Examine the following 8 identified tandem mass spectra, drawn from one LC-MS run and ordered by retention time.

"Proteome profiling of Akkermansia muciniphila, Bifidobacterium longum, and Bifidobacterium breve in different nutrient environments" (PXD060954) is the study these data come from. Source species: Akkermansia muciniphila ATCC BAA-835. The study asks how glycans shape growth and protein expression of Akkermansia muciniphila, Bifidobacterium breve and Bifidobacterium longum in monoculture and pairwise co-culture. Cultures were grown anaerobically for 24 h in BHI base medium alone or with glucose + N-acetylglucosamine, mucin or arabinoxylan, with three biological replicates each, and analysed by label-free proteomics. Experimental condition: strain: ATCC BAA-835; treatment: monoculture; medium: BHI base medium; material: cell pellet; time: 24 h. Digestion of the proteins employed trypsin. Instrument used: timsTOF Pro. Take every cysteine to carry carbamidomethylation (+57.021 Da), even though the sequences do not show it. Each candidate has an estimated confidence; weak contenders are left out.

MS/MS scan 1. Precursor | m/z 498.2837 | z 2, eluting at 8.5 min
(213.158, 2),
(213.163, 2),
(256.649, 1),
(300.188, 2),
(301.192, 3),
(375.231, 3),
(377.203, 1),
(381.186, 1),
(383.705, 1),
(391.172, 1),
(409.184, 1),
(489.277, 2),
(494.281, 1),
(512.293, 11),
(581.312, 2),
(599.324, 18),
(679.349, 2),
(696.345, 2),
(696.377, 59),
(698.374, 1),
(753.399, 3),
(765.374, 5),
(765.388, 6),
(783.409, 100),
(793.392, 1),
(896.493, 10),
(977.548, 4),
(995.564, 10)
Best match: VISPSHSIR
Assignment confidence: 0.99
Alternatives: none close
Monoisotopic mass: 994.5560 Da
Share of listed intensity explained: 88%
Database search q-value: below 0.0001
Explained peaks: 213.158 (b(2)), 256.649 (y(4)++), 300.188 (b(3)), 375.231 (y(3)), 409.184 (int. SPSH), 489.277 (precursor-H2O++), 494.281 (y(4)-H2O), 512.293 (y(4)), 581.312 (y(5)-H2O), 599.324 (y(5)), 679.349 (y(6)-NH3), 696.377 (y(6)), 783.409 (y(7)), 896.493 (y(8)), 995.564 (precursor)

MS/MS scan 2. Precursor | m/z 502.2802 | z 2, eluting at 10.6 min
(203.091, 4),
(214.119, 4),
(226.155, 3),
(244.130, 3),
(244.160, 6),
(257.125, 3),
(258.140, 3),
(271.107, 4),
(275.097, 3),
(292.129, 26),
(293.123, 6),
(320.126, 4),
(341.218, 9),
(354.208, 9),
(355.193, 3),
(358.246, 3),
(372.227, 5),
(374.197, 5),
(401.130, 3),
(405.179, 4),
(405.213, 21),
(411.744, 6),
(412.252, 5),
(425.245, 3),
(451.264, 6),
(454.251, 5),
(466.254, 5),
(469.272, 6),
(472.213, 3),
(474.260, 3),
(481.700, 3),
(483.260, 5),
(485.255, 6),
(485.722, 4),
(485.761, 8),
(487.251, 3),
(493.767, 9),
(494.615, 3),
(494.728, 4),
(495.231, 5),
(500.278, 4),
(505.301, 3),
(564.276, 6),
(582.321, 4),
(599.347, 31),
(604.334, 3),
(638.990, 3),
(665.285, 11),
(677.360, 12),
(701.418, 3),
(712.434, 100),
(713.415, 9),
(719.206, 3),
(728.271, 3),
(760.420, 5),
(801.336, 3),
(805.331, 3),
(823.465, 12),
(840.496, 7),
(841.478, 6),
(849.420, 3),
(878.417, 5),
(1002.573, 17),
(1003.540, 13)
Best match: YQIVQQPK
Assignment confidence: 0.99
Alternatives: none close
Monoisotopic mass: 1002.5498 Da
Share of listed intensity explained: 50%
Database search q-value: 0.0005
Explained peaks: 226.155 (y(2)-H2O), 257.125 (int. QQ), 292.129 (b(2)), 341.218 (int. QIV), 355.193 (y(3)-NH3), 372.227 (y(3)), 405.213 (b(3)), 483.260 (y(4)-NH3), 487.251 (b(4)-NH3), 493.767 (precursor-NH3++), 500.278 (y(4)), 582.321 (y(5)-NH3), 599.347 (y(5)), 712.434 (y(6)), 823.465 (y(7)-NH3), 840.496 (y(7))

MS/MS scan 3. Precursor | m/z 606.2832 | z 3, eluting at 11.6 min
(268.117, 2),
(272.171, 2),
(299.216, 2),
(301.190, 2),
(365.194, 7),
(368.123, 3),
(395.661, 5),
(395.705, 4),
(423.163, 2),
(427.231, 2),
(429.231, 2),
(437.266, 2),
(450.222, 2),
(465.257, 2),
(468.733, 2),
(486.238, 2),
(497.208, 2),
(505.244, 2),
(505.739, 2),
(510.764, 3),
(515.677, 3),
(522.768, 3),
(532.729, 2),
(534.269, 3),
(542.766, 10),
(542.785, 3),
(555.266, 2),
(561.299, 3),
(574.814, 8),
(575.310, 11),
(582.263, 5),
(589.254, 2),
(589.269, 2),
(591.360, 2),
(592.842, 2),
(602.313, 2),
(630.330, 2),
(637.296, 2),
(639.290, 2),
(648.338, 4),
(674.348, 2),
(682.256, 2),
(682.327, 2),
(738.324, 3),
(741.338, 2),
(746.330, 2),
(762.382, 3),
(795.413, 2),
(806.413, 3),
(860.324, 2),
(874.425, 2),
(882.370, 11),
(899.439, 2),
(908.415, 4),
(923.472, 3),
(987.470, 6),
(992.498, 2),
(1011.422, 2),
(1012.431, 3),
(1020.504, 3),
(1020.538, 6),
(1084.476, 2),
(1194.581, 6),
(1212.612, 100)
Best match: HINVPSSAEGSMVNCSK
Assignment confidence: 0.90
Alternatives: none close
Monoisotopic mass: 1815.8244 Da
Share of listed intensity explained: 13%
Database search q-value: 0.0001
Explained peaks: 365.194 (b(3)), 497.208 (y(9)-H2O++), 532.729 (y(10)-H2O++), 589.269 (y(5)-H2O), 630.330 (b(6)-H2O), 648.338 (b(6)), 738.324 (y(6)), 806.413 (b(8)), 882.370 (y(8)), 992.498 (b(10)), 1011.422 (y(9))

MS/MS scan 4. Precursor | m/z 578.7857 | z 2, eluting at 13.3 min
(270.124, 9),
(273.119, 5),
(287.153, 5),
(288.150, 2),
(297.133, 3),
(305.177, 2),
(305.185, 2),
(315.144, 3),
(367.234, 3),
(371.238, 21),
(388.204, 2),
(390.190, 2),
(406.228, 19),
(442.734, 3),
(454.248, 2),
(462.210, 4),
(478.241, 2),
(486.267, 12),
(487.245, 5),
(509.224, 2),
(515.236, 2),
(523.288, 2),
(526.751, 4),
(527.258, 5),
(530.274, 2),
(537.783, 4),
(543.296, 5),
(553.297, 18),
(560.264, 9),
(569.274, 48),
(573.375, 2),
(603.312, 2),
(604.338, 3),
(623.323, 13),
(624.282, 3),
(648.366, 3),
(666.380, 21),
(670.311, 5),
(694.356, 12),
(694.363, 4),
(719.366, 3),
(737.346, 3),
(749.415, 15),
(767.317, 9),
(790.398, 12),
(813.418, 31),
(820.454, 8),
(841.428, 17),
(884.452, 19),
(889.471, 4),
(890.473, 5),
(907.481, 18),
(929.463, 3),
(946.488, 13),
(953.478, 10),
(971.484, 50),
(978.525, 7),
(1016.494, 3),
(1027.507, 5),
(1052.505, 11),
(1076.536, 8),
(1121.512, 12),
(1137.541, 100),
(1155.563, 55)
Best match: NASAM(+15.99)LFTSAK
Assignment confidence: 0.99
Alternatives: none close
Monoisotopic mass: 1155.5594 Da
Share of listed intensity explained: 33%
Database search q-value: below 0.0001
Explained peaks: 273.119 (b(3)), 305.185 (y(3)), 406.228 (y(4)), 442.734 (y(8)++), 553.297 (y(5)), 648.366 (y(6)-H2O), 666.380 (y(6)), 749.415 (y(7)-CH4SO), 813.418 (y(7)), 820.454 (y(8)-CH4SO), 884.452 (y(8)), 907.481 (y(9)-CH4SO), 953.478 (y(9)-H2O), 971.484 (y(9)), 978.525 (y(10)-CH4SO)
Likely co-fragmented peptide: QWFAHDPVR, 2+, precursor 578.29. Ions: 315.144 (b(2)), 371.238 (y(3)), 462.210 (b(3)), 486.267 (y(4)), 623.323 (y(5)), 670.311 (b(5)), 694.363 (y(6)), 841.428 (y(7)), 1027.507 (y(8))

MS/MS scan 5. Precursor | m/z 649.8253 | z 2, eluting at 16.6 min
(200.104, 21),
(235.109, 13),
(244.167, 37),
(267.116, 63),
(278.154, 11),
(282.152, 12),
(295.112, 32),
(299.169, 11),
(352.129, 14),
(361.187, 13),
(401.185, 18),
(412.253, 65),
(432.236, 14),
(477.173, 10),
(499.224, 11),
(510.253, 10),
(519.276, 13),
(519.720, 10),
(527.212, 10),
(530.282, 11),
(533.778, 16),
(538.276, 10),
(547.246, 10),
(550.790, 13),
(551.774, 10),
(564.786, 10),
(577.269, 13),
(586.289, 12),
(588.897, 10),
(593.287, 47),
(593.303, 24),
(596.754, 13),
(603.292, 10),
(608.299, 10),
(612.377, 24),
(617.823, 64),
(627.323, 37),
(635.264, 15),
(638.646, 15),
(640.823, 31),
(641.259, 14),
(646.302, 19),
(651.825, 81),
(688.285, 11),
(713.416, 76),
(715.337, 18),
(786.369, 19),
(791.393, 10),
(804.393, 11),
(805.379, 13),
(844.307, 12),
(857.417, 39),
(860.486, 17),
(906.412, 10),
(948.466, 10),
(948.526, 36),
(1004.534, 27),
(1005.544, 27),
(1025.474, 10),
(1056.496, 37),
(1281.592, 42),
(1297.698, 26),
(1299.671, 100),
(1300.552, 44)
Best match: M(+15.99)FGSFTTVPAPK
Assignment confidence: 0.99
Alternatives: none close
Monoisotopic mass: 1297.6377 Da
Share of listed intensity explained: 32%
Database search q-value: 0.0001
Explained peaks: 244.167 (y(2)), 267.116 (a(2)), 295.112 (b(2)), 352.129 (b(3)), 412.253 (y(4)), 612.377 (y(6)), 617.823 (precursor-CH4SO++), 640.823 (precursor-H2O++), 713.416 (y(7)), 860.486 (y(8)), 1004.534 (y(10)), 1005.544 (y(10) iso1)

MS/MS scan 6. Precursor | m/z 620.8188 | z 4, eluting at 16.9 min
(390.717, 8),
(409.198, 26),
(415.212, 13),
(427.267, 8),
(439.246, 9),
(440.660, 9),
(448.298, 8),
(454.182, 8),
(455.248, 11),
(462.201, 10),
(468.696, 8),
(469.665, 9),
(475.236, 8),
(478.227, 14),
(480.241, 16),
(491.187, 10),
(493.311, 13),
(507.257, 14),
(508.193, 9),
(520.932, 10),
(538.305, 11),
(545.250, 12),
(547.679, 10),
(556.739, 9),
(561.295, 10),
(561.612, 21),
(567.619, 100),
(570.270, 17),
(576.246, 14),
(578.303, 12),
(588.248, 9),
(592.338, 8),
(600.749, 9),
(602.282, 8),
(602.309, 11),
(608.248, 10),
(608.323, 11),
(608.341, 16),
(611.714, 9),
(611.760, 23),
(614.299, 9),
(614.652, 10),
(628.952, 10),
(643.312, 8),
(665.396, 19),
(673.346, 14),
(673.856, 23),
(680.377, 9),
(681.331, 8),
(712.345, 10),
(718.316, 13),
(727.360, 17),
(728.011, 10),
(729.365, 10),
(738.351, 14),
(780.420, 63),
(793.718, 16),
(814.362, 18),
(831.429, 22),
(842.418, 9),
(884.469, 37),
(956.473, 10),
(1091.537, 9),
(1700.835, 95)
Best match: TAKPGPLDPEEPQHVAEAVVHMK
Assignment confidence: 0.90
Alternatives: none close
Monoisotopic mass: 2479.2529 Da
Share of listed intensity explained: 43%
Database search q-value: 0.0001
Explained peaks: 390.717 (b(8)++), 415.212 (y(3)), 439.246 (b(9)++), 480.241 (int. PGPLD), 567.619 (y(15)+++), 665.396 (b(7)), 673.346 (y(12)++), 718.316 (int. PEEPQH), 727.360 (y(20)+++), 729.365 (y(13)-NH3++), 780.420 (b(8)), 842.418 (y(15)-NH3++), 884.469 (y(8)), 956.473 (y(17)-NH3++), 1700.835 (y(15))

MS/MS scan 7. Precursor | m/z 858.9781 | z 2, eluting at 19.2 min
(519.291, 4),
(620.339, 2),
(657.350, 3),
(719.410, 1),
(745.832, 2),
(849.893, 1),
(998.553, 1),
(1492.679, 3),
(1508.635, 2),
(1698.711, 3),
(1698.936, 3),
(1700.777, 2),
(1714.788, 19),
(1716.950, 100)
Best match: TKEQGIDLIVTPQFK
Assignment confidence: 0.90
Alternatives: none close
Monoisotopic mass: 1715.9458 Da
Share of listed intensity explained: 76%
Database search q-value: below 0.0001
Explained peaks: 519.291 (y(4)), 620.339 (y(5)), 657.350 (b(6)), 719.410 (y(6)), 998.553 (b(9)), 1716.950 (precursor)

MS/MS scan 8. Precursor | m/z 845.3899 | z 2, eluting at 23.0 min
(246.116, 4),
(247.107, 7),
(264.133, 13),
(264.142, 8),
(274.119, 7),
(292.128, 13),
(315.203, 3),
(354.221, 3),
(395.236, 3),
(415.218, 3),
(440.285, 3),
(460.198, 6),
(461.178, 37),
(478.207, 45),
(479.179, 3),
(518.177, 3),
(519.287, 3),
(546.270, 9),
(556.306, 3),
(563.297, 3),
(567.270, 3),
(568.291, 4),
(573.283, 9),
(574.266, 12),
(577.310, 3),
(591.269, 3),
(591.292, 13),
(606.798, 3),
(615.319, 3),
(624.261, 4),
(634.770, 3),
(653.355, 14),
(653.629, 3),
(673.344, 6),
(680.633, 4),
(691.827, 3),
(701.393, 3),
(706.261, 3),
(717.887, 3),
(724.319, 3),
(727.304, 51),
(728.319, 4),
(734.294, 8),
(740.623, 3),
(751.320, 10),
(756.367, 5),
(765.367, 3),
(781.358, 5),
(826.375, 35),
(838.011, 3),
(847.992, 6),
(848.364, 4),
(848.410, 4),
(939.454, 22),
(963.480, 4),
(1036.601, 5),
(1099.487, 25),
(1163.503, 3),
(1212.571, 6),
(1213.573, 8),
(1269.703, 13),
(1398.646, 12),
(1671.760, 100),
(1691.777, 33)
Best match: QYWICLVCGDTFK
Assignment confidence: 0.99
Alternatives: none close
Monoisotopic mass: 1688.7691 Da
Share of listed intensity explained: 54%
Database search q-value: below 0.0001
Explained peaks: 264.133 (a(2)), 274.119 (b(2)-H2O), 292.128 (b(2)), 460.198 (b(3)-H2O), 461.178 (b(3)-NH3), 478.207 (b(3)), 563.297 (a(4)), 567.270 (y(5)), 573.283 (b(4)-H2O), 574.266 (b(4)-NH3), 591.292 (b(4)), 606.798 (y(10)++), 727.304 (y(6)), 734.294 (b(5)-NH3), 751.320 (b(5)), 781.358 (y(12)++), 826.375 (y(7)), 939.454 (y(8)), 963.480 (b(7)), 1099.487 (y(9)), 1163.503 (b(9)-NH3), 1212.571 (y(10)), 1213.573 (y(10) iso1), 1398.646 (y(11))